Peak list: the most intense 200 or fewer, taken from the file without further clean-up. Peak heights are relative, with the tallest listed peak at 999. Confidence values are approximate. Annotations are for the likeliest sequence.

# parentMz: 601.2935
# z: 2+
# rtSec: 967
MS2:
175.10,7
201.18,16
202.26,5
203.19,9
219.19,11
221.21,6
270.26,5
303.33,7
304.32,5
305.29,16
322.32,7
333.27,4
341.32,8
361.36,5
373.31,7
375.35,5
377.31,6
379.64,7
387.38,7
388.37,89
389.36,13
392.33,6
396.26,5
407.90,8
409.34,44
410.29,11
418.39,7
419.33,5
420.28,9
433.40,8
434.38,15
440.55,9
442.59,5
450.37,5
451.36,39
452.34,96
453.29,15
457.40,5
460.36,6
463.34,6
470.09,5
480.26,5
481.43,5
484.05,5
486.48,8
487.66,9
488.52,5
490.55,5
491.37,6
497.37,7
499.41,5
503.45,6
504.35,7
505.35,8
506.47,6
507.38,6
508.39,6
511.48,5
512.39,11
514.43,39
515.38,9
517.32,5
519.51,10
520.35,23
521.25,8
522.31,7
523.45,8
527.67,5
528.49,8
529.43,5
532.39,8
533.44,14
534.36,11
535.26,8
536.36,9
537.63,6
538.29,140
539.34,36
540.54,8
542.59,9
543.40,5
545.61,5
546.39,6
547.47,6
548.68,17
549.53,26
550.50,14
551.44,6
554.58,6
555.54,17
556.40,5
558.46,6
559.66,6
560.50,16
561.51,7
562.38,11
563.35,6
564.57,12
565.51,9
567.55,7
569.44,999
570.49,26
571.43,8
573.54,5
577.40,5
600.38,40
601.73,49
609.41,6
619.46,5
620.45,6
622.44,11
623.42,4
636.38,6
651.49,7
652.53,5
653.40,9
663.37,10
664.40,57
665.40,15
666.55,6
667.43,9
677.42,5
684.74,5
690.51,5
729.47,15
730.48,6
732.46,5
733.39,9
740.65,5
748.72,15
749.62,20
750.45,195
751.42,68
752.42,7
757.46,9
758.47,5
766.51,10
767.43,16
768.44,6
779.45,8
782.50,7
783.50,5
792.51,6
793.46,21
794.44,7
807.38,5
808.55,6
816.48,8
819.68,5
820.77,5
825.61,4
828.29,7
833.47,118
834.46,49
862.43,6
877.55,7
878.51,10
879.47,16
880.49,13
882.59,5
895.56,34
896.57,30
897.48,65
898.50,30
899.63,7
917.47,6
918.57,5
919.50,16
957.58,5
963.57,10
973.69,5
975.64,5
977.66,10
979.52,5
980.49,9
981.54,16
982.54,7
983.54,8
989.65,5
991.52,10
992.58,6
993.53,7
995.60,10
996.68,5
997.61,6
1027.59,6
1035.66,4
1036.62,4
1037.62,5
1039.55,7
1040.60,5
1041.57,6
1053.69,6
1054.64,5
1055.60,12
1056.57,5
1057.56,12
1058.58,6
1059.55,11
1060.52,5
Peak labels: y(3) +SFR at 409.34, y(4) +E at 538.29, y(6) +PD at 750.45, b(1) +[+304.2054]-M[+15.9949] at 452.34, b(2) +P at 549.53, b(3) +D at 664.40, b(4) +E at 793.46, y(4)-18 at 520.35, y(3) iso1 at 410.29, b(1) iso1 at 453.29, y(4)-18 iso1 at 521.25, y(4) iso1 at 539.34, b(3) iso1 at 665.40, y(6) iso1 at 751.42, b(4) iso1 at 794.44
Possible peptides:
- [+304.2054]-M[+15.9949]PDESFR - very high, 99%
Elemental formula: C44[13C]7H80N13[15N]O17S
Precursor error: -2.3 ppm
Intensity explained: 21%
Cleavages seen: 4 of 6
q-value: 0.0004
Source protein: Plasma membrane calcium-transporting ATPase 2 (Atp2b2, P11506)
Residues the ladder does not order: S5-R7

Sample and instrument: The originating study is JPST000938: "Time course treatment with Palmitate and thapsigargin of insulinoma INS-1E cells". Sample organism: Rattus rattus. The sample: material: INS-1E insulinoma cells; strain: INS-1E. The enzyme used for digestion was trypsin. The instrument was LTQ Orbitrap Velos, and the fragmentation method was CID. Fragment tolerance: 0.5 m/z.